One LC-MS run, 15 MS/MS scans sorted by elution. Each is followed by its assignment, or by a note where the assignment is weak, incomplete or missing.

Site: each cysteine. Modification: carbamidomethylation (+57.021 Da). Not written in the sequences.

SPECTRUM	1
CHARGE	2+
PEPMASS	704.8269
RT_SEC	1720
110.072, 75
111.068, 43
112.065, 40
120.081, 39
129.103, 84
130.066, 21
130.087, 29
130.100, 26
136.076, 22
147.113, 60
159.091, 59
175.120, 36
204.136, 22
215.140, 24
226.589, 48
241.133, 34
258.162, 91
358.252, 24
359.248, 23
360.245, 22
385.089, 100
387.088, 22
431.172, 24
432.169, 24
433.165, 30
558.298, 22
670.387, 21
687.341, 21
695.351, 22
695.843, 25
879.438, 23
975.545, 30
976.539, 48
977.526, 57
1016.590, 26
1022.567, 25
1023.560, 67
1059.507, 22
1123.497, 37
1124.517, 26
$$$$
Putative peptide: WVDEAGGM[Oxidation]ETLGK
Probability: 90%
Formula: C60H93N15O22S
Mass error: +3.7 ppm
Observed mass: 1407.639 Da
Stretches of unproven order: W1-V2, D3-E4, A5-L11
Annotated peaks: y1-H2O 129.103; y1-NH3 130.087; y1 147.113; imm. W 159.091; y2 204.136; a2 258.162; y9 879.438; y11 1123.497

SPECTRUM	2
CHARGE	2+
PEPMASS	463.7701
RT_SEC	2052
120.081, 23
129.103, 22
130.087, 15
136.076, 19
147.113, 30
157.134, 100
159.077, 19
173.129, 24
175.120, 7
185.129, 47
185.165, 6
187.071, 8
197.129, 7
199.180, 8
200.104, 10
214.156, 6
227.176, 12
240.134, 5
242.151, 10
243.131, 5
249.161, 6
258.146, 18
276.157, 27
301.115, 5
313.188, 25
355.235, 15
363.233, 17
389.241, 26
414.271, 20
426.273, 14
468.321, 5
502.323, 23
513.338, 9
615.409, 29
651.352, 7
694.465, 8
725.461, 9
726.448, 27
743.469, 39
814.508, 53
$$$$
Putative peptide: DANIVPGIK
Probability: 90%
Formula: C41H71N11O13
Mass error: +2.6 ppm
Observed mass: 925.526 Da
Stretches of unproven order: D1-A2, P6-I8
Annotated peaks: y1-H2O 129.103; y1-NH3 130.087; y1 147.113; a2 159.077; b2 187.071; b3 301.115; y4 414.271; y5 513.338
Another precursor seems to contribute: IAQLIIEK [z=2] - b2 185.129; y2 276.157; b3 313.188; y3 389.241; b4 426.273; y4 502.323; y5 615.409; y6 743.469; y7 814.508

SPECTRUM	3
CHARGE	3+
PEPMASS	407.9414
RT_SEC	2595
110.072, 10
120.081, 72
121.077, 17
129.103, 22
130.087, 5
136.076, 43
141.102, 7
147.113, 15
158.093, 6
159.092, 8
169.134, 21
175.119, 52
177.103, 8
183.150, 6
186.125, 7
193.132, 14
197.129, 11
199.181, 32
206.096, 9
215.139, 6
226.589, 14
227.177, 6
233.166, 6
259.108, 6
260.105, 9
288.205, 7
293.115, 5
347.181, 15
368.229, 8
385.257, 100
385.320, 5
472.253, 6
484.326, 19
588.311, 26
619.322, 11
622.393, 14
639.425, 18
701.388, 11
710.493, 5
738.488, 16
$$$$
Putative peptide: KLLLGNVVPLR
Probability: 99%
Formula: C57H104N16O13
Mass error: +4.5 ppm
Observed mass: 1220.802 Da
Stretches of unproven order: K1-N6
Annotated peaks: y1-NH3 158.093; b3-H2O++ 169.134; y1 175.119; y3++ 193.132; VP internal 197.129; LL-CO internal 199.181; LL internal 227.177; y2 288.205; y3-NH3 368.229; y3 385.257; y4 484.326; b6-NH3 622.393; b6 639.425; a7 710.493; b7 738.488

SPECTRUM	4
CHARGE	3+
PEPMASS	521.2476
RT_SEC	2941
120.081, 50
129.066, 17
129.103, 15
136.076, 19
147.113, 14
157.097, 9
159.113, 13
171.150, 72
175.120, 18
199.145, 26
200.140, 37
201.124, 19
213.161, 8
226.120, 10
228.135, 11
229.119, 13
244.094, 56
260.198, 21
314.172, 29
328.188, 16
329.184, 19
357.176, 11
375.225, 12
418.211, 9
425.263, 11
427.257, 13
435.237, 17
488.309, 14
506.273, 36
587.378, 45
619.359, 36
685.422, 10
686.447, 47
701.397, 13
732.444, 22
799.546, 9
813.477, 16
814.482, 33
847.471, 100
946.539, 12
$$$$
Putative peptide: DGFMEACLHLVNR
Probability: 60%
Observed mass: 1560.721 Da
Annotated peaks: imm. F 120.081; y1 175.120

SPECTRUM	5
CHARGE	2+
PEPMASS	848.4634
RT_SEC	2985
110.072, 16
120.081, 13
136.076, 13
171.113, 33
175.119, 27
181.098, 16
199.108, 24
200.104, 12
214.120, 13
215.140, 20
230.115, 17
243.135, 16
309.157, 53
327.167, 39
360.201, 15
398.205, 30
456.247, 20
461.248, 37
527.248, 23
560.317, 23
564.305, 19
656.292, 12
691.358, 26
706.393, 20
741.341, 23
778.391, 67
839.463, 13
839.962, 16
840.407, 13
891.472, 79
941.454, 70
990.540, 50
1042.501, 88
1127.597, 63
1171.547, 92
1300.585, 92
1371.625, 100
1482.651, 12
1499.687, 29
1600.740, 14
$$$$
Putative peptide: EIVNIHVGLAEQAFR
Probability: 90%
Formula: C76H122N22O22
Mass error: +1.1 ppm
Observed mass: 1694.912 Da
Stretches of unproven order: E1-I2, V3-N4, G8-F14
Annotated peaks: imm. H 110.072; imm. F 120.081; y1 175.119; a2 215.140; b2 243.135; b4 456.247; y10++ 564.305; b6 706.393; precursor-H2O++ 839.463; precursor-H2O++ isotope 839.962; y8 891.472; y9 990.540; y10 1127.597

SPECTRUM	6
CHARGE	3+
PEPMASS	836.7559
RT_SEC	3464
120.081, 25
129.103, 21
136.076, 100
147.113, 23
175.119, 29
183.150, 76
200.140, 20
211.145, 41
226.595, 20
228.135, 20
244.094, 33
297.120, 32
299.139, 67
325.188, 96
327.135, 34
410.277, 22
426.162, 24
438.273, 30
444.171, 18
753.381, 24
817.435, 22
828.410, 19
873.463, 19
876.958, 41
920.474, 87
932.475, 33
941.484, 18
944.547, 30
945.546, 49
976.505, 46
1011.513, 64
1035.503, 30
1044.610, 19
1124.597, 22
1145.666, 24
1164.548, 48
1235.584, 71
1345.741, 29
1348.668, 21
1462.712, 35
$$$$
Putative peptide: EANELAQGQGLCLIGHSAGGWLAR
Probability: 90%
Formula: C107H170N34O34S
Mass error: +4.8 ppm
Observed mass: 2507.246 Da
Stretches of unproven order: E1-E4, A6-Q7, G8-L13, G15-H16, S17-A23
Annotated peaks: y1 175.119; b3-H2O 297.120; b4-H2O 426.162; b4 444.171; y8 817.435; y17++ 876.958; y18-NH3++ 932.475; y19++ 976.505; y10 1011.513; y11 1124.597

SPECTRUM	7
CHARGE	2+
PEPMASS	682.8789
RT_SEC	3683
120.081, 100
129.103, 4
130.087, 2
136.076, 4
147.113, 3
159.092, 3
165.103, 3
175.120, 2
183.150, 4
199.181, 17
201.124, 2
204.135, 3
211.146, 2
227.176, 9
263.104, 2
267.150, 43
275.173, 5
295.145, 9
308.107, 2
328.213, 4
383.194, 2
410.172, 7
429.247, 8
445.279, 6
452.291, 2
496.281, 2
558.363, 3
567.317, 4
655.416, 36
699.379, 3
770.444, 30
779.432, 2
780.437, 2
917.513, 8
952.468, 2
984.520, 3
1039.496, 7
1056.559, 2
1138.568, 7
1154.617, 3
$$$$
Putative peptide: LIVSSFEDLVDK
Probability: 90%
Formula: C62H101N13O21
Mass error: +14.5 ppm
Observed mass: 1363.743 Da
Stretches of unproven order: S5-D11
Annotated peaks: imm. F 120.081; y1-H2O 129.103; y1-NH3 130.087; y1 147.113; a2 199.181; b2 227.176; y8 952.468; y9 1039.496; y10 1138.568

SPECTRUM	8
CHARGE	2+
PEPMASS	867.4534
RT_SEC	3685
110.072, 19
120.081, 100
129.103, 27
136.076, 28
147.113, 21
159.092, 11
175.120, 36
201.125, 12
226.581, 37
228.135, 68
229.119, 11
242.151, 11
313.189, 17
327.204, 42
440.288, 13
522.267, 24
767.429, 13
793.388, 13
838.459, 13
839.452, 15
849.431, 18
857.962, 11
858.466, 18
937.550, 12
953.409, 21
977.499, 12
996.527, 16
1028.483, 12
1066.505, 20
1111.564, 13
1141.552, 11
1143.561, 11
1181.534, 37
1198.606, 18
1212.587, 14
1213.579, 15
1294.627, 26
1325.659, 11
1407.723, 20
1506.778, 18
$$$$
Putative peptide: VQVLIDICGVDYPSR
Probability: 99%
Formula: C76H124N20O24S
Mass error: +6.0 ppm
Species: Arabidopsis thaliana
Observed mass: 1732.892 Da
Stretches of unproven order: V1-Q2, G9-D11, Y12-S14
Annotated peaks: imm. Y 136.076; y1 175.120; ID-CO internal 201.125; b2 228.135; ID internal 229.119; b3 327.204; b4 440.288; y4 522.267; y7 793.388; y8 953.409; y9 1066.505; y10 1181.534; y11 1294.627; y13 1506.778
Another precursor seems to contribute: ADFGGSSDGTAFNFLAR [z=2] - y6 767.429; y7 838.459; y9 996.527; y10 1111.564

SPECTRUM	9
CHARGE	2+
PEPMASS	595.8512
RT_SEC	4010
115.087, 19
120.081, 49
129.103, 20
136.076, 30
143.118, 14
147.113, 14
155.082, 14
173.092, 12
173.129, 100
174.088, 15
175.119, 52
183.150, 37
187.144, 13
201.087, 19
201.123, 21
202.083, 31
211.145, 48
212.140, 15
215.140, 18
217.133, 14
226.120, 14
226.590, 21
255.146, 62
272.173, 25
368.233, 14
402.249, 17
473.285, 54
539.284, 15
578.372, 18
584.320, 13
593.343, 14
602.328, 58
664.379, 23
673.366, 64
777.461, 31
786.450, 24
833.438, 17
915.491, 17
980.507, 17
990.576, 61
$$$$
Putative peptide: SIGGVLALAFSR
Probability: 90%
Formula: C54H91N15O15
Mass error: +5.0 ppm
Observed mass: 1189.688 Da
Stretches of unproven order: S1-I2, G3-V5, L8-S11
Annotated peaks: imm. F 120.081; a2 173.129; y1 175.119; b2 201.123; y5 593.343; y6 664.379; y7 777.461; y10 990.576

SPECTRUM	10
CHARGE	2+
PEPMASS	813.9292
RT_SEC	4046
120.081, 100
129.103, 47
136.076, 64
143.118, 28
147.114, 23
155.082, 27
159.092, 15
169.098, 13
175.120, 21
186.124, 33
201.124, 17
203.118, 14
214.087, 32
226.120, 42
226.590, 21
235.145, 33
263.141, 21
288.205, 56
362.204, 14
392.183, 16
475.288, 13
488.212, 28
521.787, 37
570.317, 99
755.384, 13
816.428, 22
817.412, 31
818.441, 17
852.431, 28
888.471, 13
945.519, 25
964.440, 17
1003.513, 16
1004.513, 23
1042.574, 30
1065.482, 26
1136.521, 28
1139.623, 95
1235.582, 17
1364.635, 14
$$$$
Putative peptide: FDPGAPPPFNLADIR
Probability: 90%
Formula: C76H111N19O21
Mass error: +14.5 ppm
Observed mass: 1625.844 Da
Stretches of unproven order: F1-A5, P8-D13
Annotated peaks: imm. F 120.081; PG internal 155.082; AP internal 169.098; y1 175.120; PGA internal 226.120; y2 288.205; b5 488.212; y9++ 521.787; y10++ 570.317; y8 945.519; y9 1042.574; y10 1139.623

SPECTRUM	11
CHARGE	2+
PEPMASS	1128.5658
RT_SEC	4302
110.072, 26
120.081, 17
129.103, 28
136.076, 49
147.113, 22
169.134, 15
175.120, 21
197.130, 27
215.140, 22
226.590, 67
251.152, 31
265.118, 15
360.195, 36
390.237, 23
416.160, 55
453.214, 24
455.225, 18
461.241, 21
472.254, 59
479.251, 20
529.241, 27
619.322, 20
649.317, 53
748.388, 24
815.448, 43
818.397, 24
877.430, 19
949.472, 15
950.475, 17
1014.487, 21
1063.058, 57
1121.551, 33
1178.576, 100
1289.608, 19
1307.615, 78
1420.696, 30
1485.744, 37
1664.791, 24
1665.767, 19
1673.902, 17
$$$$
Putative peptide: LTYTLDEIEGPFEVGSDGSVK
Probability: 90%
Formula: C100H154N22O37
Mass error: +14.4 ppm
Observed mass: 2255.117 Da
Stretches of unproven order: L1-T2, Y3-T4, L5-E7, P11-F12, S16-D17, G18-V20
Annotated peaks: imm. F 120.081; y1-H2O 129.103; imm. Y 136.076; y1 147.113; b2-H2O 197.130; b2 215.140; TY internal 265.118; b3-H2O 360.195; y4 390.237; b4-H2O 461.241; b4 479.251; y7 649.317; y8 748.388; b7-H2O 818.397; y9 877.430; y11 1121.551; y12 1178.576; y13-H2O 1289.608; y13 1307.615; y14 1420.696; b15 1664.791

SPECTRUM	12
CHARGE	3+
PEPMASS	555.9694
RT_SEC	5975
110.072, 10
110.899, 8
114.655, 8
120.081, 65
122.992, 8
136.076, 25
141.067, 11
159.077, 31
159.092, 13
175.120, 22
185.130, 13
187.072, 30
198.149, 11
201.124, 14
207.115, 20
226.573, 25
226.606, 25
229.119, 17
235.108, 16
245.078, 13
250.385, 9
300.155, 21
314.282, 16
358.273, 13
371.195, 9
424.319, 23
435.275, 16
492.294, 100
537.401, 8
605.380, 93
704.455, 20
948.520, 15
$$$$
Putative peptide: GELAYALDEVLGFLR
Probability: 99%
Formula: C77H120N18O23
Mass error: +5.4 ppm
Species: Arabidopsis thaliana
Observed mass: 1664.886 Da
Stretches of unproven order: G1-E2, Y5-L7, D8-E9, F13-L14
Annotated peaks: imm. F 120.081; imm. Y 136.076; a2 159.077; y1 175.120; LA internal 185.130; b2 187.072; LD-CO internal 201.124; AY-CO internal 207.115; LD internal 229.119; AY internal 235.108; DE internal 245.078; b3 300.155; b4 371.195; y3 435.275; y4 492.294; y5 605.380; y6 704.455; y8 948.520

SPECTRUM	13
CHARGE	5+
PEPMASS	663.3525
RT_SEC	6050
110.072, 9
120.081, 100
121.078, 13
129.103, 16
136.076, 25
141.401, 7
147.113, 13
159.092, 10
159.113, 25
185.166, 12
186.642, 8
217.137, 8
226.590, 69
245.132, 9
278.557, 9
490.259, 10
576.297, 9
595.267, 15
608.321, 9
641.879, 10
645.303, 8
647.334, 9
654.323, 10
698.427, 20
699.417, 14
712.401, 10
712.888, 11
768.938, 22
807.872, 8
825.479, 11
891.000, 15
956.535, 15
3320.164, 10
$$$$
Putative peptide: SVHRWSASMM[Oxidation]VLMMILHVFRVYLTGGFK
Probability: 50%
Close rivals: SVHRWSASM[Oxidation]MVLMMILHVFRVYLTGGFK (40%)
Positional isomers that this scan does not fully resolve.
Species: Arabidopsis thaliana
Observed mass: 3311.726 Da
Annotated peaks, assuming the first: imm. H 110.072; imm. F 120.081; y1-H2O 129.103; imm. Y 136.076; y1 147.113; imm. W 159.092; a2 159.113; LM-CO internal 217.137; LM internal 245.132; b10++ 595.267; y12++ 712.401; y13++ 768.938; y14++ 825.479; y15++ 891.000; y16++ 956.535

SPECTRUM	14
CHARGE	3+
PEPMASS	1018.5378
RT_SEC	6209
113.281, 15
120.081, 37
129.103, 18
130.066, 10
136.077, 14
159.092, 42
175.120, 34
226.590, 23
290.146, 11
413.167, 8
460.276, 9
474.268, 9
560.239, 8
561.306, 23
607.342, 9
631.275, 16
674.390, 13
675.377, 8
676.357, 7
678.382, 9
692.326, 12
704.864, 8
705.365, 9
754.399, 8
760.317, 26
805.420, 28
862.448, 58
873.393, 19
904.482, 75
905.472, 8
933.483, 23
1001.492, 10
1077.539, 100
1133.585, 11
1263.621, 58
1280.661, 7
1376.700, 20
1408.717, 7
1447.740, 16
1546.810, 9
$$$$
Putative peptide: VDDKYAIGSLAFAGVVALWGSAGMISAIDR
Probability: 99%
Formula: C138H217N35O41S
Mass error: +7.3 ppm
Species: Arabidopsis thaliana
Observed mass: 3052.592 Da
Stretches of unproven order: V1-A6, G8-A11, G20-S21, G23-M24, A27-I28
Annotated peaks: imm. F 120.081; imm. Y 136.077; imm. W 159.092; y1 175.120; y2 290.146; y4 474.268; y5 561.306; y6 674.390; b13++ 676.357; b6 692.326; b14++ 704.864; b14++ isotope 705.365; b15++ 754.399; b7 805.420; y8 862.448; y9 933.483; y11 1077.539; b11 1133.585; y12 1263.621; b12 1280.661; y13 1376.700; b14 1408.717; y14 1447.740; y15 1546.810

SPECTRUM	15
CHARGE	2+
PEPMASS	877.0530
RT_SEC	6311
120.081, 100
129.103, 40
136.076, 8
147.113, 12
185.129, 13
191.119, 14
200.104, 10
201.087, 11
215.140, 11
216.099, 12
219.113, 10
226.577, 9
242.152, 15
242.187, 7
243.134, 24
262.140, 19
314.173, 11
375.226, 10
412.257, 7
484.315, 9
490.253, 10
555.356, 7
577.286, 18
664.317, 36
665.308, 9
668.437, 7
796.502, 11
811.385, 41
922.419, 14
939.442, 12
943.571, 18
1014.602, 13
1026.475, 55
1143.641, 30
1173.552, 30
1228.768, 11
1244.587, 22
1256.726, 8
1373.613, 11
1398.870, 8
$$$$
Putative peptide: IAGLGLTALLLVELATGK
Probability: 90%
Formula: C81H145N19O23
Mass error: +8.8 ppm
Species: Arabidopsis thaliana
Observed mass: 1752.091 Da
Stretches of unproven order: I1-A2, T7-L9, L10-G17
Annotated peaks: y1-H2O 129.103; y1 147.113; b2 185.129; b3 242.152; b5 412.257; y11-H2O++ 555.356; y9 943.571; y12 1228.768; y14 1398.870
Another precursor seems to contribute: LKLELAQFAELEAFSQFSSDLDK [z=3] - b2 242.187; y2 262.140; y3 375.226; b4 484.315; y4 490.253; y5 577.286; y6 664.317; b6 668.437; y7 811.385; y8 939.442; b9 1014.602; y9 1026.475; b10 1143.641; y10 1173.552; y11 1244.587; b11 1256.726

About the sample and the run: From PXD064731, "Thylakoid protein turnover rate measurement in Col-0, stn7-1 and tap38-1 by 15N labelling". Organism(s): Arabidopsis thaliana. Recorded for this sample: strain: Col-0; genotype: wild type; treatment: 15N metabolic labelling. The peptides come from proteins digested with trypsin. Instrument and fragmentation method: Orbitrap Exploris 240, HCD.